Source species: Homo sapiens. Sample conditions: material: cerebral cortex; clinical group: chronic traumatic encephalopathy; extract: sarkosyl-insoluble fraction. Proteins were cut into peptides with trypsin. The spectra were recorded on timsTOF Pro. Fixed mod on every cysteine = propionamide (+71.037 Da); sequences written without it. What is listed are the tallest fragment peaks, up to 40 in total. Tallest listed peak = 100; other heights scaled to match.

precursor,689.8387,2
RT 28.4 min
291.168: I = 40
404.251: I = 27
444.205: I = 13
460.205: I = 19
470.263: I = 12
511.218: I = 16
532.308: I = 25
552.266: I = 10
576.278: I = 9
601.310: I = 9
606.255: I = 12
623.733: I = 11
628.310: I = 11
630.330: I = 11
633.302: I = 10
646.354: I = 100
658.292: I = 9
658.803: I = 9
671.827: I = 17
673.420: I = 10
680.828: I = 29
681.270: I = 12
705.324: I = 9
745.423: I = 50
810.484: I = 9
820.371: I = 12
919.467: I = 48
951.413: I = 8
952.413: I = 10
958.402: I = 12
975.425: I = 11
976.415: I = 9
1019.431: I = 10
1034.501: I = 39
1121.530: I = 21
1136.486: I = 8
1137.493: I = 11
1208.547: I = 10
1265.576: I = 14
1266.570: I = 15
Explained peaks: 291.17 (y3 +SGK), 404.25 (y4 +I), 532.31 (y5 +Q), 646.35 (y6 +N), 745.42 (y7 +V), 919.47 (y8 +C), 1034.50 (y9 +D), 1121.53 (y10 +S), 1208.55 (y11 +S), 1265.58 (y12 +G), 633.30 (y12(2+)), 460.21 (b5), 975.43 (b9), 552.27 (y10-18(2+)), 958.40 (b9-17), 680.83 (prec-18(2+)), 1266.57 (y12 M+1)
Candidate sequences:
* LGSSDCVNQISGK: 99%
Modifications: only the fixed ones
Elemental formula: C55H95N17O22S
Calculated mass: 1377.6558 Da
Precursor error: +5.1 ppm
Matched intensity: 66%
Bonds covered: 10 of 12
Taxon: Homo sapiens
Neutral mass: 1377.663 Da
Residues whose order the peaks leave open: S11-K13